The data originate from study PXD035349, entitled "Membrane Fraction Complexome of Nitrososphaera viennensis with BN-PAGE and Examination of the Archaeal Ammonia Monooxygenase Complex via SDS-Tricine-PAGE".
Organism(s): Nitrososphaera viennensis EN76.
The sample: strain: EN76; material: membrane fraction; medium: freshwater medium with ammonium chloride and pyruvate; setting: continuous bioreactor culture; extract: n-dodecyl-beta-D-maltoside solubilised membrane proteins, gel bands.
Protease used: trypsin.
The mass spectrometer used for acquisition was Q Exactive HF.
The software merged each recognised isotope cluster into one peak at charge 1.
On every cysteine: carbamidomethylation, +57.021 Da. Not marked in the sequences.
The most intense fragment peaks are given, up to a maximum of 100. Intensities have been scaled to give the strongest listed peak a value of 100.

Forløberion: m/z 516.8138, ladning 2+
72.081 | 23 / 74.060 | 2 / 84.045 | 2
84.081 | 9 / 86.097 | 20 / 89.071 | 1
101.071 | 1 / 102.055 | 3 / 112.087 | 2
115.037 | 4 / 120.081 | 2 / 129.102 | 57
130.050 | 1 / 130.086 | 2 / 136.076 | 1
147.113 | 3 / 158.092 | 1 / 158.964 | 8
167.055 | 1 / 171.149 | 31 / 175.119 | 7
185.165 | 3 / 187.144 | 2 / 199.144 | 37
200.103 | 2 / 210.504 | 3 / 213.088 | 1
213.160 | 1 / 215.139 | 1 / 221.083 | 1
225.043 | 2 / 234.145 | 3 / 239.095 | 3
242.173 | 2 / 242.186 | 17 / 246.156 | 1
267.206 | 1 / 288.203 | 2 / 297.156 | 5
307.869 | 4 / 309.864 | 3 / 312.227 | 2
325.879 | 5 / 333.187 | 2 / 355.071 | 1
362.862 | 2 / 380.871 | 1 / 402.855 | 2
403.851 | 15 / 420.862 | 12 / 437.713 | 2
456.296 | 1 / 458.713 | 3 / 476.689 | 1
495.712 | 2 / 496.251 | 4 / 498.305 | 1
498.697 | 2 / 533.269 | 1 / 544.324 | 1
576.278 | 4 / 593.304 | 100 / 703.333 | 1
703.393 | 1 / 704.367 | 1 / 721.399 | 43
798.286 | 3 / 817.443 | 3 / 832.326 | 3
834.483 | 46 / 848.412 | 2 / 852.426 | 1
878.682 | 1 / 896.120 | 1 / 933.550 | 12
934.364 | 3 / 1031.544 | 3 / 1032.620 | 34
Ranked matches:
* VVIKPYGTR, probability 99%
Mods: none; Calculated monoisotopic mass: 1031.6128 Da; Mass error: +0.3 ppm; Matched intensity: 68%; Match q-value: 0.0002; Protein's organism: Nitrososphaera viennensis; Neutral mass: 1031.613 Da
Labelled peaks:
m/z 175.119: y(1)
m/z 333.187: y(3)
m/z 496.251: y(4)
m/z 593.304: y(5)
m/z 297.156: y(5)²⁺
m/z 721.399: y(6)
m/z 834.483: y(7)
m/z 933.550: y(8)
m/z 199.144: b(2)
m/z 312.227: b(3)
m/z 158.092: y(1)-NH3
m/z 576.278: y(5)-NH3
m/z 703.393: y(6)-H2O
m/z 704.367: y(6)-NH3
m/z 171.149: a(2)
m/z 1032.620: precursor
m/z 185.165: internal VI-CO
m/z 213.160: internal VI
m/z 242.186: internal IK
m/z 72.081: Imm-V
m/z 74.060: Imm-T
m/z 84.081: Imm-K-NH3
m/z 86.097: Imm-L/I
m/z 112.087: Imm-R-NH3
m/z 136.076: Imm-Y